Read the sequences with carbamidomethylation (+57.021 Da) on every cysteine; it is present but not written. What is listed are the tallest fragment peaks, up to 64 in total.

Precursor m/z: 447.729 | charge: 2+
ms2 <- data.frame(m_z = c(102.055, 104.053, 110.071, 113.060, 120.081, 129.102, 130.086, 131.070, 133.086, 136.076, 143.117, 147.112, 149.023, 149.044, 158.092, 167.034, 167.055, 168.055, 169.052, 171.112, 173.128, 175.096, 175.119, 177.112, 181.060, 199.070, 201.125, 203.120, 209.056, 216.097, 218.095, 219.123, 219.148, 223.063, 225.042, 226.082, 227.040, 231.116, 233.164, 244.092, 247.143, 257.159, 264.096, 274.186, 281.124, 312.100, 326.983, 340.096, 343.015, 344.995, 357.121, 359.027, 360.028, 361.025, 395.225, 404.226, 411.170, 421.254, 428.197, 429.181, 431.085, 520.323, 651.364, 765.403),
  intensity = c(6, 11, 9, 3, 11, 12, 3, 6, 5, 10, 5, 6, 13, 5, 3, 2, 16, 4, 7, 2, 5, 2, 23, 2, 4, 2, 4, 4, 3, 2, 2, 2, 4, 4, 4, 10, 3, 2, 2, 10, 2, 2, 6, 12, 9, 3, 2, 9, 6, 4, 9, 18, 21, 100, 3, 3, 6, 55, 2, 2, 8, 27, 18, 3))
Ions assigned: 175.12 = y1; 274.19 = y2; 421.25 = y3; 520.32 = y4; 651.36 = y5; 765.40 = y6; 244.09 = b2; 158.09 = y1-NH3; 257.16 = y2-NH3; 404.23 = y3-NH3; 226.08 = b2-H2O; 357.12 = b3-H2O; 102.06 = a1; 216.10 = a2; 104.05 = Imm-M; 120.08 = Imm-F
Sequence: ENMVFVR, 99%
Elemental formula: C39H63N11O11S
Theoretical neutral mass: 893.4429 Da
Intensity explained: 37%
Bonds covered: 6 of 6
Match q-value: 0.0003
Order taken from the database: none

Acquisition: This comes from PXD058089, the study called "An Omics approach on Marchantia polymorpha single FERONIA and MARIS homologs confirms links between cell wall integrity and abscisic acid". Taxon: Marchantia polymorpha. Sample details: run type: fraction series; material: thallus with rhizoids; pooled conditions: Tak-1, Tak-2, Mpfer-1, Mpmri-1; extract: strong cation exchange fractionation; fraction: SCX fraction 7. Cleavage enzyme: trypsin. Spectra were acquired by HCD fragmentation; the instrument was Q Exactive Plus.